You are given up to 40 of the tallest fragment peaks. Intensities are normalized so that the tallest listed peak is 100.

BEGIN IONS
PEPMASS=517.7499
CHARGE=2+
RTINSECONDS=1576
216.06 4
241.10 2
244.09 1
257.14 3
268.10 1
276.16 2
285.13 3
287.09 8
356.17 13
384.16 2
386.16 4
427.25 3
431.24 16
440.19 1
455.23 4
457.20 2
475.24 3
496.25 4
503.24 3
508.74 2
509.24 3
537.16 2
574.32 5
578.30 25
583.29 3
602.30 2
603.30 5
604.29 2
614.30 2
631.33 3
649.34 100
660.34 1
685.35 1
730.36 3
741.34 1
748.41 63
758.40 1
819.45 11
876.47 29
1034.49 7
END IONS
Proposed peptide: (+43.01)-DGAVAFHFK
Probability: 0.85
Lower-ranked matches: nothing close
Monoisotopic mass: 1033.4981 Da
Precursor mass error: -12.4 ppm
Bond coverage: 6 of 8
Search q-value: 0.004
Protein: PH domain-containing protein (PDIGIT_LOCUS1095, A0A9W4U303)
Position in protein: 167-175
Taxon: Periconia digitata
Measured neutral mass: 1033.485 Da
Assigned peaks: y(3) +HFK (431.24) | y(4) +F (578.30) | y(5) +A (649.34) | y(6) +V (748.41) | y(7) +A (819.45) | y(8) +G (876.47) | b(2) +(+43.01)-DG (216.06) | b(3) +A (287.09) | b(4) +V (386.16) | b(5) +A (457.20) | p-H2O²⁺ (508.74) | p-NH3²⁺ (509.24) | p (1034.49) | internal FH (285.13) | internal AFH (356.17) | internal VAFH (455.23) | internal AFHF (503.24)

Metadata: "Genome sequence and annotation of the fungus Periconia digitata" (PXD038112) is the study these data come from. Species: Periconia digitata. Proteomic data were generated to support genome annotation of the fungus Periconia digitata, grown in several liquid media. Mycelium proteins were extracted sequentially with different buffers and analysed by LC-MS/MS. Experimental condition: strain: Y3 (CNCM I-4278); material: mycelium. Proteolysis was carried out with trypsin. Instrument | timsTOF Pro.